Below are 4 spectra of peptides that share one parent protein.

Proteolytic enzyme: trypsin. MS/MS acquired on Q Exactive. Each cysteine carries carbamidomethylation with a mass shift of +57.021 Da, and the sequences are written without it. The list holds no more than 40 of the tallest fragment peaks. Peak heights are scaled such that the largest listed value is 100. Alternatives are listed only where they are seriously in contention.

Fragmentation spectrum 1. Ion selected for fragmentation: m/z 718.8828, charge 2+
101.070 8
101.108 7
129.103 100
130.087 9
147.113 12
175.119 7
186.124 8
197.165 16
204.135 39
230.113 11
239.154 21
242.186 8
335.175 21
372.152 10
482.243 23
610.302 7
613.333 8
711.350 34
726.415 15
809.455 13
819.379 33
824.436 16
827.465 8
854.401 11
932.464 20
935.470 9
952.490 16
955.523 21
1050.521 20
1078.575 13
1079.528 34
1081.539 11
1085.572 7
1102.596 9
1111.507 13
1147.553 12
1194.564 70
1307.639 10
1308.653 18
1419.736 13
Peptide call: KLNEQITQFMGK (confidence 0.99)
Identified fragments: 101.070 -> imm(Q), 101.108 -> a1, 129.103 -> y1-H2O, 130.087 -> y1-NH3, 147.113 -> y1, 186.124 -> y2-H2O, 204.135 -> y2, 230.113 -> TQ internal, 242.186 -> b2, 335.175 -> y3, 372.152 -> NEQ internal, 482.243 -> y4, 610.302 -> y5, 613.333 -> b5, 711.350 -> y6, 726.415 -> b6, 809.455 -> b7-H2O, 824.436 -> y7, 827.465 -> b7, 935.470 -> y8-NH3, 952.490 -> y8, 955.523 -> b8, 1081.539 -> y9, 1085.572 -> b9-NH3, 1102.596 -> b9, 1308.653 -> y11

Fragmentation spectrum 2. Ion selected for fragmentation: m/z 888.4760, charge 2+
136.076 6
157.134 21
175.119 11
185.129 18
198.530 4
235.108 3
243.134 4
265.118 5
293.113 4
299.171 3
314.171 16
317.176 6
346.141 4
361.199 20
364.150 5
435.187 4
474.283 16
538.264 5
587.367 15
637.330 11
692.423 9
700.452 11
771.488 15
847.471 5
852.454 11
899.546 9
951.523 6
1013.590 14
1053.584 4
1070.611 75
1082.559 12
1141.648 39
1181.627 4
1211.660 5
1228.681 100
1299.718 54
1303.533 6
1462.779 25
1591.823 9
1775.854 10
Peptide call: AIEYASAGNQALLIWR (confidence 0.99)
Identified fragments: 136.076 -> imm(Y), 157.134 -> a2, 175.119 -> y1, 185.129 -> b2, 235.108 -> YA internal, 243.134 -> IE internal, 265.118 -> EY-CO internal, 293.113 -> EY internal, 314.171 -> b3, 346.141 -> EYA-H2O internal, 361.199 -> y2, 364.150 -> EYA internal, 474.283 -> y3, 587.367 -> y4, 700.452 -> y5, 771.488 -> y6, 899.546 -> y7, 1013.590 -> y8, 1053.584 -> y9-NH3, 1070.611 -> y9, 1141.648 -> y10, 1211.660 -> y11-NH3, 1228.681 -> y11, 1299.718 -> y12, 1462.779 -> y13, 1591.823 -> y14

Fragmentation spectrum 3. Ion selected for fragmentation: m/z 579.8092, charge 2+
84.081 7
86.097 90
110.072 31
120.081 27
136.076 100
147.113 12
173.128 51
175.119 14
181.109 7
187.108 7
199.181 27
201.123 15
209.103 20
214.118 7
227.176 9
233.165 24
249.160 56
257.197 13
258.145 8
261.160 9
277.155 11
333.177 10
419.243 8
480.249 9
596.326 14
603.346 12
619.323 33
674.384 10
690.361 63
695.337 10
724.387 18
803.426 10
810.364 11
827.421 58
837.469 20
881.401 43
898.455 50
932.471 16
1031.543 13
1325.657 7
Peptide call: FIAHAAEMLR (confidence 0.99)
Identified fragments: 86.097 -> imm(L/I), 110.072 -> imm(H), 120.081 -> imm(F), 175.119 -> y1, 181.109 -> AH-CO internal, 209.103 -> AH internal, 233.165 -> a2, 261.160 -> b2, 419.243 -> y3, 619.323 -> y5, 690.361 -> y6, 827.421 -> y7, 898.455 -> y8
Apparently also in the isolation window: YLADNTFADK (2+, m/z 579.28): 147.113 -> y1, 277.155 -> b2, 333.177 -> y3, 695.337 -> y6, 810.364 -> y7, 881.401 -> y8

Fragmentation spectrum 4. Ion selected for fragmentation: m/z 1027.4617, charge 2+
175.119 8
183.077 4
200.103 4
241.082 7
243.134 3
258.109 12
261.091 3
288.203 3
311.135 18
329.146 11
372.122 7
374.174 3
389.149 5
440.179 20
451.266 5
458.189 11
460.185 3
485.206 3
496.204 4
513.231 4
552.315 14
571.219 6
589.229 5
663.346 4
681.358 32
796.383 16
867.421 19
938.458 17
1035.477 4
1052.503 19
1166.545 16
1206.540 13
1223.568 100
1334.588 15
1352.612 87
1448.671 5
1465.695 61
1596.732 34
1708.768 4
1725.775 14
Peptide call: EAQEMLEGNNAADETYLR (confidence 0.99)
Identified fragments: 175.119 -> y1, 183.077 -> b2-H2O, 200.103 -> AQ internal, 243.134 -> LE internal, 258.109 -> QE internal, 261.091 -> EM internal, 288.203 -> y2, 311.135 -> b3-H2O, 329.146 -> b3, 374.174 -> EML internal, 389.149 -> QEM internal, 440.179 -> b4-H2O, 451.266 -> y3, 458.189 -> b4, 460.185 -> AQEM internal, 552.315 -> y4, 571.219 -> b5-H2O, 589.229 -> b5, 663.346 -> y5-H2O, 681.358 -> y5, 796.383 -> y6, 867.421 -> y7, 938.458 -> y8, 1035.477 -> y9-NH3, 1052.503 -> y9, 1166.545 -> y10, 1206.540 -> y11-NH3, 1223.568 -> y11, 1334.588 -> y12-H2O, 1352.612 -> y12, 1448.671 -> y13-NH3, 1465.695 -> y13, 1596.732 -> y14, 1725.775 -> y15

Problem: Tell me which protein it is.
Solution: SpoIIE family protein phosphatase (FUT82_07455, A0A0B7GYD6, Treponema phagedenis).

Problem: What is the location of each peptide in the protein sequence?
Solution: EAQEMLEGNNAADETYLR (101-118), FIAHAAEMLR (129-138), AIEYASAGNQALLIWR (433-448), KLNEQITQFMGK (526-537).

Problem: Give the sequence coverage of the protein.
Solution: Together they cover 56 out of 553 residues (10%).